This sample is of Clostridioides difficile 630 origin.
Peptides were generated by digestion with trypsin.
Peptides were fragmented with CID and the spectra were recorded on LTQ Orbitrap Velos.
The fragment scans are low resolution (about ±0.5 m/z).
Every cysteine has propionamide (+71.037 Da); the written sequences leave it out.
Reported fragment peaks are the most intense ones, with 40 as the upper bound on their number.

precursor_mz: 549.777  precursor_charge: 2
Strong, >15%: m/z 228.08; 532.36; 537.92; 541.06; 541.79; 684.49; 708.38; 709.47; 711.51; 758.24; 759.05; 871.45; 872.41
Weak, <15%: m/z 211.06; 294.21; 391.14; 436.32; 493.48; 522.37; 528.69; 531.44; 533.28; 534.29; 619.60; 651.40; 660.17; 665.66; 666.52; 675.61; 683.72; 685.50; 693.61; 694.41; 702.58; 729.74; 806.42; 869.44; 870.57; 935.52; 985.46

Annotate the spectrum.
- 294.21: y2 +FK
- 522.37: y4 +DL
- 651.40: y5 +E
- 708.38: y6 +G
- 871.45: y7 +Y
- 436.32: y7++
- 985.46: y8 +N
- 493.48: y8++
- 228.08: b2 +LN
- 391.14: b3 +Y
- 211.06: b2-NH3
- 935.52: b8-NH3
- 541.06: parent-H2O++
- 709.47: y6 isotope
- 872.41: y7 isotope

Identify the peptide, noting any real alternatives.
#1 LNYGEDLFK	99%

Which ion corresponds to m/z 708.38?
The signal at m/z 708.38 corresponds to y6, namely the last 6 residues (GEDLFK), charge 1+.